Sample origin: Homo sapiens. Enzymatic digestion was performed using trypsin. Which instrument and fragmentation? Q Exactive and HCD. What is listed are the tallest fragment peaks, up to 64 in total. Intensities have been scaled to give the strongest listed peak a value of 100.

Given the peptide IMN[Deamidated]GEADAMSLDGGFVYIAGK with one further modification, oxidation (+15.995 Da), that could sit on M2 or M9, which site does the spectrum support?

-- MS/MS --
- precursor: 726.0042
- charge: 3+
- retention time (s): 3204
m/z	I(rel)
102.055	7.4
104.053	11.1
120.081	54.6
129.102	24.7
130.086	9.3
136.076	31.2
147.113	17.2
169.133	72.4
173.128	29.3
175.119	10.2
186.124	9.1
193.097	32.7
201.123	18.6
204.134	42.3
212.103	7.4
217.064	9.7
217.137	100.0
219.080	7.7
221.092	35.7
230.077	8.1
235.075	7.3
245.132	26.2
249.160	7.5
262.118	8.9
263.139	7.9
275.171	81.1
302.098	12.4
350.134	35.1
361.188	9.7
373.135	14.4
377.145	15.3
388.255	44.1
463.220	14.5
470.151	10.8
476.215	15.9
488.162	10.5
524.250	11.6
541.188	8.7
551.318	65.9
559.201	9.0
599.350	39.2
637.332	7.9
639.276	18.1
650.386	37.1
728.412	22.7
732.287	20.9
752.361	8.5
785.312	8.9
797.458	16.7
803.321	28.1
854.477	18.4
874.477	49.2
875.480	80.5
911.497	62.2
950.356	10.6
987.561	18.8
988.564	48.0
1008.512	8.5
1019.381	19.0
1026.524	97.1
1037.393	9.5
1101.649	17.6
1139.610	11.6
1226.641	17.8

Looking at b(2) at 245.132, b(7) at 732.287 and b(8) at 803.321, the match is with M9, not with M2. The site of modification is M9; the peptide is IMN[Deamidated]GEADAM[Oxidation]SLDGGFVYIAGK.

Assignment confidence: 0.90
Peak labels:
* 147.113 = y(1)
* 204.134 = y(2)
* 275.171 = y(3)
* 388.255 = y(4)
* 551.318 = y(5)
* 650.386 = y(6)
* 797.458 = y(7)
* 854.477 = y(8)
* 911.497 = y(9)
* 1026.524 = y(10)
* 1139.610 = y(11)
* 1226.641 = y(12)
* 245.132 = b(2)
* 732.287 = b(7)
* 803.321 = b(8)
* 950.356 = b(9)
* 1037.393 = b(10)
* 129.102 = y(1)-18
* 130.086 = y(1)-17
* 186.124 = y(2)-18
* 1008.512 = y(10)-18
* 785.312 = b(8)-18
* 1019.381 = b(10)-18
* 217.137 = a(2)
* 173.128 = int. SL-28
* 201.123 = int. SL
* 217.064 = int. M[Oxidation]S-18
* 219.080 = int. AM[Oxidation]
* 230.077 = int. DGG
* 235.075 = int. M[Oxidation]S
* 262.118 = int. GGF
* 263.139 = int. VY
* 302.098 = int. N[Deamidated]GE
* 361.188 = int. GGFV
* 373.135 = int. N[Deamidated]GEA
* 377.145 = int. DGGF
* 102.055 = Imm-E
* 104.053 = Imm-M
* 120.081 = Imm-F
* 136.076 = Imm-Y